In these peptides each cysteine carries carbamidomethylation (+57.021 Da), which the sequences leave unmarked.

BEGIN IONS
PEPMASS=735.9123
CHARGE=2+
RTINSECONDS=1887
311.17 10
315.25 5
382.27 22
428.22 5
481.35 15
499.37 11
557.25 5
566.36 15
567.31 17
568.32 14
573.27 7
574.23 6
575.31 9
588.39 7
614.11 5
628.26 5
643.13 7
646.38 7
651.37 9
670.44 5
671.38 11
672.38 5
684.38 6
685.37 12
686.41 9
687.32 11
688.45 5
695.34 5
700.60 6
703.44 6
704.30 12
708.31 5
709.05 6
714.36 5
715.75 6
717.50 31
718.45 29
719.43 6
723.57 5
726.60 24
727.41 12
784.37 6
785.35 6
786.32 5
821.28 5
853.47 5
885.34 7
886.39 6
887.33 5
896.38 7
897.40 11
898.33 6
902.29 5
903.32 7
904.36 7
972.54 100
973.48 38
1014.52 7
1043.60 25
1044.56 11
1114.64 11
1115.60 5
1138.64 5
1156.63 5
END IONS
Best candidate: VSVAAAPSTSVSVAPK [0.90]
Modifications: none
Monoisotopic mass: 1469.8090 Da
Explained intensity: 39%
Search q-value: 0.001
From protein: Hypoxanthine phosphoribosyltransferase (CHLRE_17g708100v5, A8IR93)
Protein positions: 2-17
Peak labels:
mz,ion
315.25,y3
428.22,b5
481.35,b6-H2O
499.37,b6
670.44,y7-NH3
687.32,y7
688.45,y7 isotope
784.37,b9
853.47,b10-H2O
972.54,y10
973.48,y10 isotope
1043.60,y11
1044.56,y11 isotope
1114.64,y12
1115.60,y12 isotope
1138.64,b13-H2O
1156.63,b13

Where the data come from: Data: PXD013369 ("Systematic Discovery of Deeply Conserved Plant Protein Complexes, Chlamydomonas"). Sample organism: Chlamydomonas reinhardtii. Recorded for this sample: run type: fraction series; material: whole cells; fraction: 50. The digest was prepared with trypsin. The technique used to fragment the peptides was CID. Expect fragment mass errors of up to 0.5 m/z.